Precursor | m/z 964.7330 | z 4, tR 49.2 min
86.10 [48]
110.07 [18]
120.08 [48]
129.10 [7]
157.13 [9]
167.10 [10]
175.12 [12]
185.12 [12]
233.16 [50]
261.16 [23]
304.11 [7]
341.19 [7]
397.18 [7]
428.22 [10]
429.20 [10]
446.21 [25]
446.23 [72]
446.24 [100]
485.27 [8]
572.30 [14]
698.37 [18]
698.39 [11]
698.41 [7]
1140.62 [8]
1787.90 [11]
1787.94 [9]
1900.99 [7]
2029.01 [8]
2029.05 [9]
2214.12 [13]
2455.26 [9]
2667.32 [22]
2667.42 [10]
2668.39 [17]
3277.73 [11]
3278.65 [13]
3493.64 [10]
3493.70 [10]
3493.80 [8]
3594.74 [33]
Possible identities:
1) LFTSESVTEGHPDKIADQISDTILDALLREDPSSR 90%
Calculated mass: 3854.9174 Da
Explained intensity: 58%
Backbone bonds with an ion: 10 of 34
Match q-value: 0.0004
From protein: S-adenosylmethionine synthase (metK, A0ABN8V6U5)
Position in protein: 5-39
Fragment matches: immonium L/I (86.10), immonium H (110.07), immonium F (120.08), y1 (175.12), a2 (233.16), b2 (261.16), int(SES) (304.11), y4-H2O (428.22), y4-NH3 (429.20), y4 (446.24), y10^2 (572.30), y16 (1787.90), y17 (1900.99), y18 (2029.05), y24 (2668.39), y30 (3278.65), b33 (3594.74)

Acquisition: Biological source: Streptomyces globisporus. Sample conditions: material: mycelium; setting: rhizosphere isolate of wild medicinal plants; medium: ISP-4 broth; time: 3 days growth; extract: intracellular proteins, tryptic digest. Cleavage enzyme: trypsin. MS/MS acquired on TripleTOF 5600.